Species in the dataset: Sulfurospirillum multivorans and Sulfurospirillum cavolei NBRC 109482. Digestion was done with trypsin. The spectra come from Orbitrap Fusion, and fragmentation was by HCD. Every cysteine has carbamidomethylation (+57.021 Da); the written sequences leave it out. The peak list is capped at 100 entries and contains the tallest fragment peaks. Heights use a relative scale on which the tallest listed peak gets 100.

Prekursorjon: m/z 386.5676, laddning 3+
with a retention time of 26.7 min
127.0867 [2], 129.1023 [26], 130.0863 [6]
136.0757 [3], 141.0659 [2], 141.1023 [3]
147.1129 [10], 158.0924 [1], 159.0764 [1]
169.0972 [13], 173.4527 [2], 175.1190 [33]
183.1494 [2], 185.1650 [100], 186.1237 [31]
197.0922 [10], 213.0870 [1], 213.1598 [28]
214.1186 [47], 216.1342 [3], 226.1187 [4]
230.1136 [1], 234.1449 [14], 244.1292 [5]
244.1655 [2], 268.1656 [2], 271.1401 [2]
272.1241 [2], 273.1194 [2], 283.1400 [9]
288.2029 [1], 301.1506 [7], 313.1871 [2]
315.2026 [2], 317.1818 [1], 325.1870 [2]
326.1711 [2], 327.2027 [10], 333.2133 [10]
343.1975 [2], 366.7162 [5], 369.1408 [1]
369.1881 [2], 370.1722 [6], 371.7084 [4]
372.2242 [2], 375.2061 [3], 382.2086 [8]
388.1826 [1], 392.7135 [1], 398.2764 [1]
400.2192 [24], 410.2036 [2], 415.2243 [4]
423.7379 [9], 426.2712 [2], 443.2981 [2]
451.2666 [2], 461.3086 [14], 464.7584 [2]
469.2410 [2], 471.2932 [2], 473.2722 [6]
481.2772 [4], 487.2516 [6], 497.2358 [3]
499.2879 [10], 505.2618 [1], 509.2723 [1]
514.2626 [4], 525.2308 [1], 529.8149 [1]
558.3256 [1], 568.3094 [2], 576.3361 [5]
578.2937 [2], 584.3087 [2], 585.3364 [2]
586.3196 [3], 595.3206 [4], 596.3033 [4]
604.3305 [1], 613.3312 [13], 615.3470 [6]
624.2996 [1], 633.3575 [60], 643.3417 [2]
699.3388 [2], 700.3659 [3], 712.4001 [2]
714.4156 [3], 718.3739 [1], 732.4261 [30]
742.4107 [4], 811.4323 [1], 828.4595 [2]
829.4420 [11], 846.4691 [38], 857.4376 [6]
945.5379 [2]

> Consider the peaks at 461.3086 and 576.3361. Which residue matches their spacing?
gap=115.0275; residue=aspartate (D); residue mass=115.0269

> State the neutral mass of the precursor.
Applying (m/z − 1.00728) × 3 yields 1156.681 Da.

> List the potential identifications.
VLVNVGDKVSK (0.99)

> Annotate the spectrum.
129.10 y1-H2O; 130.09 y1-NH3; 147.11 y1; 185.17 a2; 186.12 internal-VN-CO; 213.16 b2; 214.12 internal-VN; 216.13 y2-H2O; 234.14 y2; 244.13 internal-DK; 271.14 internal-NVG; 272.12 internal-VGD; 301.15 internal-GDK; 313.19 internal-VNV; 315.20 y3-H2O; 317.18 y6(2+); 327.20 internal-LVN; 333.21 y3; 343.20 internal-DKV; 366.72 y7(2+); 398.28 a4; 400.22 internal-VGDK; 415.22 y8-NH3(2+); 423.74 y8(2+); 426.27 b4; 443.30 y4-H2O; 461.31 y4; 464.76 y9-NH3(2+); 473.27 y9(2+); 529.81 y10(2+); 558.33 y5-H2O; 576.34 y5; 615.35 y6-H2O; 633.36 y6; 714.42 y7-H2O; 732.43 y7; 828.46 y8-H2O; 829.44 y8-NH3; 846.47 y8; 945.54 y9